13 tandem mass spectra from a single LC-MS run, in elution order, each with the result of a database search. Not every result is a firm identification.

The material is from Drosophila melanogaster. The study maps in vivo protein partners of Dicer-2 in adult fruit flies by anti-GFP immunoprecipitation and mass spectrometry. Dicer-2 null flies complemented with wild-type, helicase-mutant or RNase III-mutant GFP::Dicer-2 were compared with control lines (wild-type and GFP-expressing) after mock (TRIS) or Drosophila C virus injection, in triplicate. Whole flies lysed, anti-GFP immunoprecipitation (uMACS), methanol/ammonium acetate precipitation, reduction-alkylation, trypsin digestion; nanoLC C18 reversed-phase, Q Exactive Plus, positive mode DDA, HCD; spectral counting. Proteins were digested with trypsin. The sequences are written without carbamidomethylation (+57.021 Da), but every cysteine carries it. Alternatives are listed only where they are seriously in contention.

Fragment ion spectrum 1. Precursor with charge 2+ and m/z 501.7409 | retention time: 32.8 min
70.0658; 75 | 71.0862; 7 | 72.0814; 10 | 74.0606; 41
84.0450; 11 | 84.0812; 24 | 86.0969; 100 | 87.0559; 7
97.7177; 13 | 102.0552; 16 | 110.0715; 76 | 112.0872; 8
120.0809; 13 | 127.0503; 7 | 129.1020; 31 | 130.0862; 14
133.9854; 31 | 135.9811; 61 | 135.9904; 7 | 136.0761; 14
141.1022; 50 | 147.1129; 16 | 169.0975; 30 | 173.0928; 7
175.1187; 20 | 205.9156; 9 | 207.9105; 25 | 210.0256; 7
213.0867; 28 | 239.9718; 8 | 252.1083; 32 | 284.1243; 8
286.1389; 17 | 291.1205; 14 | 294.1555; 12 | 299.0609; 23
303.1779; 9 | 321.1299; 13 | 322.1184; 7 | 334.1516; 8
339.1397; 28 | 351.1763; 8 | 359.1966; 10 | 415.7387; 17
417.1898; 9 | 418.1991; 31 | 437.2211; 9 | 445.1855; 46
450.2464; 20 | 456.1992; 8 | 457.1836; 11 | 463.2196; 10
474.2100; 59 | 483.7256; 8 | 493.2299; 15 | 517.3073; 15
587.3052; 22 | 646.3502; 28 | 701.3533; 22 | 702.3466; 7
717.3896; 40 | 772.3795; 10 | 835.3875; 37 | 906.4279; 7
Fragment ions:
imm(T) 74.0606
imm(Q-NH3) 84.0450
imm(N) 87.0559
a1 102.0552
imm(H) 110.0715
imm(R-NH3) 112.0872
imm(F) 120.0809
y1 175.1187
b2-H2O 213.0867
b3-H2O 284.1243
y4^2 294.1555
y2 303.1779
y5^2 351.1763
y7^2 437.2211
y3 450.2464
parent-NH3^2 493.2299
y4 587.3052
y5 701.3533
y6 772.3795
Candidate: (ac)-STANHFQR
Posterior probability: 99%
Other possibilities: none in contention
Formula: C42H63N15O14
Error: -0.6 ppm
Observed mass: 1001.467 Da

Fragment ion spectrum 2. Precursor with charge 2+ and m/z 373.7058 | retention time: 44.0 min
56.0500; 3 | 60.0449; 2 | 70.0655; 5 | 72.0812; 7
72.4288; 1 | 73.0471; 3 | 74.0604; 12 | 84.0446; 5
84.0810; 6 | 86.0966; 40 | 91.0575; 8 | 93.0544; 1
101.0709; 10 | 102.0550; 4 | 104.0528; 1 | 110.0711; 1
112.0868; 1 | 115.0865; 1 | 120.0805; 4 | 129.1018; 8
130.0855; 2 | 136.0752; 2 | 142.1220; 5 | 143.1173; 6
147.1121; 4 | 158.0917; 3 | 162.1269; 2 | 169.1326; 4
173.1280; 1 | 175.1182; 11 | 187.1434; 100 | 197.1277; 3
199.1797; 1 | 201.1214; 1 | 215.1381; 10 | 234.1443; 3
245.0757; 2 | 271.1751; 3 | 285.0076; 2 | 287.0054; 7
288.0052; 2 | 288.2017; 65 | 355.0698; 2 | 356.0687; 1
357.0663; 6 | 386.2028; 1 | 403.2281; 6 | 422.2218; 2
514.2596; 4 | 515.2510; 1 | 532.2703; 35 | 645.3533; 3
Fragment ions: no ion series assigned
Candidate: no reliable match
Observed mass: 745.397 Da

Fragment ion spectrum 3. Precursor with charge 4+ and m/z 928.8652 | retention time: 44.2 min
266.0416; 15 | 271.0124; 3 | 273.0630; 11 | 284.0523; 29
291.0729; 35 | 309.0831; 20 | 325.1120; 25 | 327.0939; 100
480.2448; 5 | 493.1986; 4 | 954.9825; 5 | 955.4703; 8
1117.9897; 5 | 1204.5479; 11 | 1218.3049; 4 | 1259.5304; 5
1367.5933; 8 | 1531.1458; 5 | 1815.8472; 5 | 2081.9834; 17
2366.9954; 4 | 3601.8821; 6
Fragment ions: no ion series assigned
Candidate: unidentified
Observed mass: 3711.432 Da

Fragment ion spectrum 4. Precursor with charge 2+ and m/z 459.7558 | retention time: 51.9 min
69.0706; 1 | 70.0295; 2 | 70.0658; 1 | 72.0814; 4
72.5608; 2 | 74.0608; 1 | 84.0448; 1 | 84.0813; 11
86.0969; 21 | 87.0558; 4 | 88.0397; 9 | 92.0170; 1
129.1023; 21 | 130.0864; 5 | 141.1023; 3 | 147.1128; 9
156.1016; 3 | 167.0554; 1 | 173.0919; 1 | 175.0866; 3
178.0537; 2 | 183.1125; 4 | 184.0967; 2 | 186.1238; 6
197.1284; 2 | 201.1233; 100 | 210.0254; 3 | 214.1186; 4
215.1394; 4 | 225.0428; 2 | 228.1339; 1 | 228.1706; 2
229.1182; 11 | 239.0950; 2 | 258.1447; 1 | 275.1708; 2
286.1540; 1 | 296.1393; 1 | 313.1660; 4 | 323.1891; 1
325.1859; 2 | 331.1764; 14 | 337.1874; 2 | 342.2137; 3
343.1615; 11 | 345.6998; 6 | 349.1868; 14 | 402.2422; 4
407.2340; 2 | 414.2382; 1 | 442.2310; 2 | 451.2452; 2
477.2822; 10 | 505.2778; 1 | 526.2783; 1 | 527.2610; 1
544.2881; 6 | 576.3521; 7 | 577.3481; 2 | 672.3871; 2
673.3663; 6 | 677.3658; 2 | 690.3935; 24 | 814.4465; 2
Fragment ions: no ion series assigned
Candidate: unidentified
Observed mass: 917.497 Da

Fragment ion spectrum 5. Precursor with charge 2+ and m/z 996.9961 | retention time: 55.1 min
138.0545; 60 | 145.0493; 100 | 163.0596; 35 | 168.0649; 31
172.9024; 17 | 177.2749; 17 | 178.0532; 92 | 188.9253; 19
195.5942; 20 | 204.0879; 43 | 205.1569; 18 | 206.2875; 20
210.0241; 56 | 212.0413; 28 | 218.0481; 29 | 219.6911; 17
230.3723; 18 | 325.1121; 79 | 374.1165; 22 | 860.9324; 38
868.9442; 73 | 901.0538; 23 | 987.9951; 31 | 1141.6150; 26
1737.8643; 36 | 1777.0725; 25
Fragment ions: no ion series assigned
Candidate: unidentified
Observed mass: 1991.978 Da

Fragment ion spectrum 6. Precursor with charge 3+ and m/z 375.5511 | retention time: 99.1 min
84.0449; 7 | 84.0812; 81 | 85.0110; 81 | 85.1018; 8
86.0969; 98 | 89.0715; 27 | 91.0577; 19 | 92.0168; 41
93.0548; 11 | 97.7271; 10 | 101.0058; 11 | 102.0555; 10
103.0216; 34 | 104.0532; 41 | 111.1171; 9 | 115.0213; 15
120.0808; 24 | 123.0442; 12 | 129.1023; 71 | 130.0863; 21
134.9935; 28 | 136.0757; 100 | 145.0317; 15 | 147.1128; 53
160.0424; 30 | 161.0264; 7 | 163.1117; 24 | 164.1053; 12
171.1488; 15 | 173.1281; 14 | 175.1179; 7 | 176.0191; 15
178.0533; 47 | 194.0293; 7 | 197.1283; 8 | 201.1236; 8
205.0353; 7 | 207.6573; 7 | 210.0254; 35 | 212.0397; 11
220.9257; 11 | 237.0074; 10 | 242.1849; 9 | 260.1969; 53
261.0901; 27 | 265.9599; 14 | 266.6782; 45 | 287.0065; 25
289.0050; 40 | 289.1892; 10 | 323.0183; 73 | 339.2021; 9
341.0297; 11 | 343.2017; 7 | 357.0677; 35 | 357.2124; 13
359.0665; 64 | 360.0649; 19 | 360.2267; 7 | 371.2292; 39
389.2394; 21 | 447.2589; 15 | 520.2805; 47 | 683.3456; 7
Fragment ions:
imm(E-H2O) 84.0449
imm(K-NH3) 84.0812
imm(L/I) 86.0969
imm(E) 102.0555
imm(M) 104.0532
y1-H2O 129.1023
y1-NH3 130.0863
imm(Y) 136.0757
y1 147.1128
b2 242.1849
y2 260.1969
y3-H2O 371.2292
y3 389.2394
y4 520.2805
y5 683.3456
Candidate: LKSLYMELK
Posterior probability: 95%
Other possibilities: none in contention
Formula: C52H89N11O14S
Error: +0.3 ppm
Observed mass: 1123.631 Da

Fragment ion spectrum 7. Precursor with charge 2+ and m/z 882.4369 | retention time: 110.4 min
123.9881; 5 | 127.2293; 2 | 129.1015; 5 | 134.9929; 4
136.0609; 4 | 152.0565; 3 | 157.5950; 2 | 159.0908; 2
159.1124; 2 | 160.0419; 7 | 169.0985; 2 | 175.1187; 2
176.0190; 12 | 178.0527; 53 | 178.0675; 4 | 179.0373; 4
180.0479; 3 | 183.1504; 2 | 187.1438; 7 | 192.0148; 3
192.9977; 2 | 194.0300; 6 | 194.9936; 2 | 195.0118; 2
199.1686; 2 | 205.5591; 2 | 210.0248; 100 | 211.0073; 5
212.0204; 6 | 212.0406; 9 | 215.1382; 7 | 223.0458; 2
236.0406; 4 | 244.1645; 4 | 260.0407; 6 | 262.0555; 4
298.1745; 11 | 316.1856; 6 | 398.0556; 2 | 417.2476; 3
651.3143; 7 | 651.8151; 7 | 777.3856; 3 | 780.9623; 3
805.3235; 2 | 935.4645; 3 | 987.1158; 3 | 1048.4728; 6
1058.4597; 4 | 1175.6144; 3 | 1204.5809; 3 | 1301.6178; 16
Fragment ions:
y1-H2O 129.1015
a2 187.1438
b2 215.1382
y2 244.1645
b3-H2O 298.1745
b3 316.1856
y13^2 651.3143
y13^2 13C 651.8151
y10 1048.4728
y13 1301.6178
Candidate: TLTFPGVSDEGSSLEPK
Posterior probability: 90%
Other possibilities: none in contention
Formula: C77H122N18O29
Error: -1.8 ppm
Observed mass: 1762.859 Da

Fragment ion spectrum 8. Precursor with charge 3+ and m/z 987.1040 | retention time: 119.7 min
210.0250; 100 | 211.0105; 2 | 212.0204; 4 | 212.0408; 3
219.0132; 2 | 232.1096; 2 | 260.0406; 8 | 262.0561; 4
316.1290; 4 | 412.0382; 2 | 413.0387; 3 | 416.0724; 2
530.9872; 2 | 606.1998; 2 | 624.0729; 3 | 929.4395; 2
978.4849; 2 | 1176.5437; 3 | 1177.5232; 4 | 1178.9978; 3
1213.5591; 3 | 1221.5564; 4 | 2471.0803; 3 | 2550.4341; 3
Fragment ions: no ion series assigned
Candidate: none found
Observed mass: 2958.290 Da

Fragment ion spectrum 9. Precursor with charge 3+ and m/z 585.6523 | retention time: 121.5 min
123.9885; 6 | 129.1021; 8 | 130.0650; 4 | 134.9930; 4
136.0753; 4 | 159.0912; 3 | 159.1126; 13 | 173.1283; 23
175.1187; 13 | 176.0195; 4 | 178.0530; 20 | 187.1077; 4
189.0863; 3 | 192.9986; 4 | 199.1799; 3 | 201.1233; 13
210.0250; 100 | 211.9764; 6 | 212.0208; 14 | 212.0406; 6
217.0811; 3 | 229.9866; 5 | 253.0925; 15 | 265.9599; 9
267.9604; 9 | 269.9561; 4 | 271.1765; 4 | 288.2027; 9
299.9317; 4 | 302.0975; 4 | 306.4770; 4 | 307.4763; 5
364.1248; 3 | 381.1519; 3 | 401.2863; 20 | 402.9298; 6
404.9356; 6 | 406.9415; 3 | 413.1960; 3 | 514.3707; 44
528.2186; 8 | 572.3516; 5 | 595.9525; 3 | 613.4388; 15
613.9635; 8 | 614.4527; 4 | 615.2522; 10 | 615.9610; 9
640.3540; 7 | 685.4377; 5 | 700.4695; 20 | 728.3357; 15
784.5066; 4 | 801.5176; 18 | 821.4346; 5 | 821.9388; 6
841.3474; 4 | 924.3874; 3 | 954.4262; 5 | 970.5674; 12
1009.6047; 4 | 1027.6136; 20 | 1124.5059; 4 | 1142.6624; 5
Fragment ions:
y1 175.1187
y2-NH3 271.1765
y2 288.2027
y3 401.2863
y5 572.3516
y6 685.4377
b6 728.3357
Candidate: FSFQAFADRLNGIIR
Posterior probability: 60%
Other possibilities: none in contention
Observed mass: 1753.935 Da

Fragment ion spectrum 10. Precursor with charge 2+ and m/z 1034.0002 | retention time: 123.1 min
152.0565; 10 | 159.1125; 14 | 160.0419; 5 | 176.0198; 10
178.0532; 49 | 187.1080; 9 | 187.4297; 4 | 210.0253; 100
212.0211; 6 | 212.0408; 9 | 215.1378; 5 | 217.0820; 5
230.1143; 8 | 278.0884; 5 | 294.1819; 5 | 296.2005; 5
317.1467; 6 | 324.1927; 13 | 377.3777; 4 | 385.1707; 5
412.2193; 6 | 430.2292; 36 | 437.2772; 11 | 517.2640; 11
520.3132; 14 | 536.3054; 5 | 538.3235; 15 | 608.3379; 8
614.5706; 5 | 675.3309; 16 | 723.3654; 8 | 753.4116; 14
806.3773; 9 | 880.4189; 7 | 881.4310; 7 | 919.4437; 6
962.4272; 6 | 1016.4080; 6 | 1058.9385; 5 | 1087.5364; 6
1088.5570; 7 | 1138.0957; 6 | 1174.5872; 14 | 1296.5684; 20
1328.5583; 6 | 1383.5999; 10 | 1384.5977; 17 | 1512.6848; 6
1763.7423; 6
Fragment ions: no ion series assigned
Candidate: unknown
Observed mass: 2065.986 Da

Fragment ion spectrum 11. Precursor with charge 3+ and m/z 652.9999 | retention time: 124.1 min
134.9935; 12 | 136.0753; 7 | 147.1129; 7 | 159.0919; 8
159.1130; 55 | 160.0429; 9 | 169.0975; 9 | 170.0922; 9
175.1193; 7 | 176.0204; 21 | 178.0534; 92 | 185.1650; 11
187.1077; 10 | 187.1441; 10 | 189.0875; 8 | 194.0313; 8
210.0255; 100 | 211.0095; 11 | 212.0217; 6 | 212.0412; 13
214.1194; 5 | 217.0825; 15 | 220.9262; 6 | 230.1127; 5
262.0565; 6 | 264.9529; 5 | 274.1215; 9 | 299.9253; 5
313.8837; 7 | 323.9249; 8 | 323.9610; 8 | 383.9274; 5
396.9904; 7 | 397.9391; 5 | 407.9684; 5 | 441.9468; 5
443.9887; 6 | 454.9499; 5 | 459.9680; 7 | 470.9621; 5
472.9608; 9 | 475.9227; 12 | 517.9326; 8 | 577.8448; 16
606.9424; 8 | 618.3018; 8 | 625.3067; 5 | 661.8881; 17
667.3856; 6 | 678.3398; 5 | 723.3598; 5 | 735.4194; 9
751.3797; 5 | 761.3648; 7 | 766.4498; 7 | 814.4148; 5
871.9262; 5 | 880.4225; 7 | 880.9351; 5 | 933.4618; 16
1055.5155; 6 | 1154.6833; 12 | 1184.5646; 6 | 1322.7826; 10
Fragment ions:
y1 147.1129
a2 185.1650
y6 667.3856
y13^2 751.3797
y7 766.4498
y9 1055.5155
y10 1184.5646
Candidate: LVQDFGLECEVAQHLAK
Posterior probability: 75%
Other possibilities: none in contention
Observed mass: 1955.978 Da

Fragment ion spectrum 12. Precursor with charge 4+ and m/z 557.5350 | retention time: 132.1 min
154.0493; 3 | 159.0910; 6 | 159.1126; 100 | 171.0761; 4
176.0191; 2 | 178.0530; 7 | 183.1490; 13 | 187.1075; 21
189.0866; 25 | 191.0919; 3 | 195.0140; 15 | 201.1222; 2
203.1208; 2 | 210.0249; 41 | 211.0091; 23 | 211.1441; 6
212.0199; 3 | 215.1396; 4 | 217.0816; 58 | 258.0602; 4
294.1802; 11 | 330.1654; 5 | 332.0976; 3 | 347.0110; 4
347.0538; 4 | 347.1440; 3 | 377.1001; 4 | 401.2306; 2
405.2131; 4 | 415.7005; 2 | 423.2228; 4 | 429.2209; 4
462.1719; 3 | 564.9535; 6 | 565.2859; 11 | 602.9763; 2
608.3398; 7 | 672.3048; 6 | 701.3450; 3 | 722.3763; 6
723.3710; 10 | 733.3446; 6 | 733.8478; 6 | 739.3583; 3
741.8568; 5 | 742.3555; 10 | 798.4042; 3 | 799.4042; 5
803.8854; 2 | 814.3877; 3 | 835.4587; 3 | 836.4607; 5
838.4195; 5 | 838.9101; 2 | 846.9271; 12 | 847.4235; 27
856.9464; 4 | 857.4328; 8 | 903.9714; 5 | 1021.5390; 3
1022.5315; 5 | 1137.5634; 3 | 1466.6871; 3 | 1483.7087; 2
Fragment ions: no ion series assigned
Candidate: unidentified
Observed mass: 2226.111 Da

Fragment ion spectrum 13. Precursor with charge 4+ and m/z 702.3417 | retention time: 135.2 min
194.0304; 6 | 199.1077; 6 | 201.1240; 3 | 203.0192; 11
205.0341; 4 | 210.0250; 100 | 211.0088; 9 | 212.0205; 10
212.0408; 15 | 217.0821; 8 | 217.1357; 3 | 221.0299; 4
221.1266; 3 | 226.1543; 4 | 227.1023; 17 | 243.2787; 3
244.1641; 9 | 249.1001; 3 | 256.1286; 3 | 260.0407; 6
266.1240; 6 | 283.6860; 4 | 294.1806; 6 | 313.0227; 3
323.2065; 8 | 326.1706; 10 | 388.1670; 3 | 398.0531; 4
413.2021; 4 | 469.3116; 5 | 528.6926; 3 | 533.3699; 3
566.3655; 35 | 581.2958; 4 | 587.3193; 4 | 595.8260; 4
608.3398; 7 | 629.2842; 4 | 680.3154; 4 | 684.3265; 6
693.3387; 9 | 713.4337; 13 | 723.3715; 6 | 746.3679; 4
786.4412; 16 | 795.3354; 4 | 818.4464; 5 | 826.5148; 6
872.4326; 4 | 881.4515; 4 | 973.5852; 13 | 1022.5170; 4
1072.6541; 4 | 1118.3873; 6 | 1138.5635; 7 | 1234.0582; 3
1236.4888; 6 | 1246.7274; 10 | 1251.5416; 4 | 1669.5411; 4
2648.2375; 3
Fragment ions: no ion series assigned
Candidate: none found
Observed mass: 2805.338 Da